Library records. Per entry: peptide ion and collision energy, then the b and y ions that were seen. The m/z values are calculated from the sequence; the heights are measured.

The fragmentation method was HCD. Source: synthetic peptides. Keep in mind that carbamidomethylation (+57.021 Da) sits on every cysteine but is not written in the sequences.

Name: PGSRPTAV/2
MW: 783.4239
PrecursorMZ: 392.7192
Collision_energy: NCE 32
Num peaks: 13
118.0863 110 y1
155.0815 40 b2
189.1234 40 y2
199.6110 10 b4 2+
298.6612 90 b6 2+
334.1797 40 b7 2+
387.2238 70 y4
398.2146 60 b4
543.3250 30 y5
596.3151 70 b6
630.3569 150 y6
667.3522 100 b7
687.3784 999 y7

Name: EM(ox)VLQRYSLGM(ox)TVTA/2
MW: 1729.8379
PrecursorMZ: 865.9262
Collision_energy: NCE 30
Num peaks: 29
191.1026 919 y2
277.0853 999 b2
290.1711 100 y3
376.1537 719 b3
391.2187 60 y4
489.2378 210 b4
512.2501 70 b8 2+
538.2542 20 y5
568.7921 40 b9 2+
595.2756 50 y6
597.3028 270 b10 2+
617.2963 70 b5
670.8205 230 b11 2+
708.3597 50 y7
721.3444 220 b12 2+
773.3975 330 b6
795.3917 30 y8
821.4024 60 b14 2+
936.4608 360 b7
1023.4928 350 b8
1114.5562 110 y10
1136.5769 739 b9
1193.5983 290 b10
1242.6147 120 y11
1340.6337 190 b11
1355.6987 120 y12
1441.6814 90 b12
1454.7672 50 y13
1540.7498 60 b13

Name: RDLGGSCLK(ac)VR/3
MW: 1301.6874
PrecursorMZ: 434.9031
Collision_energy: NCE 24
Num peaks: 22
175.1190 130 y1
221.6241 30 b4 2+
222.6501 50 y3 2+
250.1348 30 b5 2+
272.1353 20 b2
274.1874 360 y2
279.1921 110 y4 2+
293.6508 80 b6 2+
359.2074 140 y5 2+
385.2194 60 b3
402.7234 30 y6 2+
442.2408 130 b4
444.2929 999 y3
499.2623 370 b5
515.2609 10 b9 2+
557.3770 769 y4
586.2944 310 b6
717.4076 220 y5
746.3250 290 b7
804.4396 10 y6
859.4091 60 b8
1029.5146 20 b9

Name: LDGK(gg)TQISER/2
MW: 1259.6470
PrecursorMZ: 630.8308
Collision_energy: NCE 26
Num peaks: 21
175.1190 110 y1
229.1183 100 b2
286.1397 30 b3
304.1616 80 y2
391.1936 589 y3
479.2536 20 b8 2+
488.2645 150 y7 2+
504.2776 250 y4
516.7753 999 y8 2+
528.2776 320 b4
574.2888 539 y9 2+
629.3253 120 b5
632.3362 330 y5
733.3839 949 y6
757.3839 100 b6
870.4680 240 b7
957.5000 30 b8
975.5218 50 y7
1032.5432 180 y8
1086.5426 40 b9
1147.5702 90 y9

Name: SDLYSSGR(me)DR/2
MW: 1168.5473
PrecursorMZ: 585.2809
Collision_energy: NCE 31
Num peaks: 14
175.1190 190 y1
203.0663 50 b2
290.1459 20 y2
302.6617 20 y5 2+
316.1503 140 b3
346.1777 30 y6 2+
427.7094 60 y7 2+
479.2137 10 b4
484.2514 999 y8 2+
541.7649 30 y9 2+
604.3162 10 y5
691.3482 50 y6
854.4115 20 y7
995.4429 160 b9

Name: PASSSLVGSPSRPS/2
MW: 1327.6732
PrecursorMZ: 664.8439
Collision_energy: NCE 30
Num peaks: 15
169.0972 460 b2
256.1292 330 b3
343.1612 220 b4
430.1932 120 b5
543.2773 430 b6
563.7962 110 b12 2+
630.3206 400 y6
642.3457 140 b7
687.3420 999 y7
786.3992 609 b9
899.4945 230 y9
986.5266 260 y10
1073.5586 220 y11
1160.5906 519 y12
1231.6277 250 y13

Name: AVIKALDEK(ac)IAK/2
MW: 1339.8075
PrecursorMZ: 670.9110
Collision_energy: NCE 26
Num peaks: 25
147.1128 110 y1
171.1128 260 b2
218.1499 210 y2
284.1969 200 b3
331.2340 70 y3
412.2918 70 b4
483.3289 230 b5
501.3395 90 y4
505.7977 80 b9 2+
529.3162 659 y9 2+
562.3397 10 b10 2+
585.8583 829 y10 2+
596.4130 120 b6
630.3821 400 y5
635.3925 80 y11 2+
711.4399 270 b7
745.4091 230 y6
840.4825 90 b8
858.4931 450 y7
929.5302 999 y8
1010.5881 120 b9
1057.6252 390 y9
1123.6721 120 b10
1170.7092 130 y10
1194.7092 90 b11

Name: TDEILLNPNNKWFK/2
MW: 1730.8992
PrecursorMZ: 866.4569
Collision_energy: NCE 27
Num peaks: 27
147.1128 120 y1
217.0819 140 b2
294.1812 210 y2
346.1245 609 b3
459.2086 609 b4
480.2605 130 y3
524.2722 30 y8 2+
572.2926 519 b5
580.8142 50 y9 2+
608.3555 50 y4
637.3562 180 y10 2+
685.3767 260 b6
693.8983 160 y11 2+
719.8699 10 b12 2+
722.3984 40 y5
758.4196 240 y12 2+
799.4196 100 b7
815.9330 40 y13 2+
836.4413 40 y6
933.4941 999 y7
1047.5370 829 y8
1160.6211 519 y9
1252.6532 40 b11
1273.7052 310 y10
1386.7892 30 y11
1438.7325 90 b12
1585.8009 50 b13

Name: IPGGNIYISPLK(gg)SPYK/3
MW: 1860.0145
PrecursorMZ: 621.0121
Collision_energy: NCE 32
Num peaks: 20
147.1128 110 y1
211.1441 80 b2
310.1761 70 y2
407.2289 260 y3
425.2451 30 y6 2+
439.2299 500 b5
473.7715 789 y7 2+
494.2609 410 y4
517.2875 180 y8 2+
552.3140 719 b6
715.3774 689 b7
736.3988 430 y5
828.4614 160 b8
849.4828 270 y6
874.4725 70 y15 2+
915.4935 50 b9
946.5356 999 y7
1033.5676 539 y8
1146.6517 130 y9
1309.7151 60 y10

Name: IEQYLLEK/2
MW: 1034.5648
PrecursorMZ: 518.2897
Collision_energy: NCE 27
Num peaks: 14
147.1128 60 y1
243.1339 549 b2
276.1554 100 y2
371.1925 90 b3
389.2395 170 y3
397.2263 40 y6 2+
461.7477 20 y7 2+
502.3235 120 y4
534.2559 40 b4
647.3399 60 b5
665.3868 330 y5
760.4240 10 b6
793.4454 999 y6
922.4880 679 y7

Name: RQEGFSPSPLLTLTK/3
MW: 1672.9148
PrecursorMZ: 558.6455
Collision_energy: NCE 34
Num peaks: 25
147.1128 90 y1
236.1192 20 b4 2+
248.1605 130 y2
285.1670 50 b2
353.1694 100 b6 2+
361.2445 90 y3
393.2602 460 y7 2+
401.6957 30 b7 2+
414.2096 120 b3
436.7762 20 y8 2+
445.2118 20 b8 2+
462.2922 210 y4
471.2310 380 b4
485.3026 90 y9 2+
575.3763 330 y5
618.2994 609 b5
688.4603 220 y6
705.3315 999 b6
785.5131 919 y7
802.3842 20 b7
872.5452 190 y8
889.4163 220 b8
969.5979 180 y9
1056.6299 20 y10
1099.5531 20 b10